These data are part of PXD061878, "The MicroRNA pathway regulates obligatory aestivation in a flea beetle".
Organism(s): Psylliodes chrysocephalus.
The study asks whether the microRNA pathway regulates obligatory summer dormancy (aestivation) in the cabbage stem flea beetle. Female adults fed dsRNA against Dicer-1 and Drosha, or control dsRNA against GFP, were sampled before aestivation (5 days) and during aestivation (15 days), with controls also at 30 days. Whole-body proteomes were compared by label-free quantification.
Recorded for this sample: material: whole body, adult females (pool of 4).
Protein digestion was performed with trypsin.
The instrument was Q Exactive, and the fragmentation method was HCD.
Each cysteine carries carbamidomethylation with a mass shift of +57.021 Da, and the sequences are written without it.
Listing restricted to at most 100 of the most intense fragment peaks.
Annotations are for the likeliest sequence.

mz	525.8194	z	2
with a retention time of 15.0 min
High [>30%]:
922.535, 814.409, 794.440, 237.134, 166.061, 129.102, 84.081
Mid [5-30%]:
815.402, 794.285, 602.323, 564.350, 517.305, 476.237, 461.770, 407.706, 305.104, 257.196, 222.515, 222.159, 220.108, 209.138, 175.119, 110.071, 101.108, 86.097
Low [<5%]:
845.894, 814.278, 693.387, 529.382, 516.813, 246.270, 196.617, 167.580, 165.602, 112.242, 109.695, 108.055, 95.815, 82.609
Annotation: 175.119: y1, 564.350: y4, 693.387: y5, 794.440: y6, 922.535: y7, 461.770: y7++, 257.196: b2, 101.108: a1, 516.813: prec-H2O++, 517.305: prec-NH3++, 84.081: K-NH3 immonium, 86.097: L/I immonium
Suggested sequence: KKTEIIYR [near certain, 99%]
Mods: none
Chemical formula: C48H83N13O13
Calculated monoisotopic mass: 1049.6233 Da
Precursor mass error: +0.9 ppm
Explained intensity: 41%
Cleavages seen: 5 of 7
Protein: ADP/ATP translocase (PSYICH_LOCUS1589, A0A9P0G7R3)
Residues the ladder does not order: I5-Y7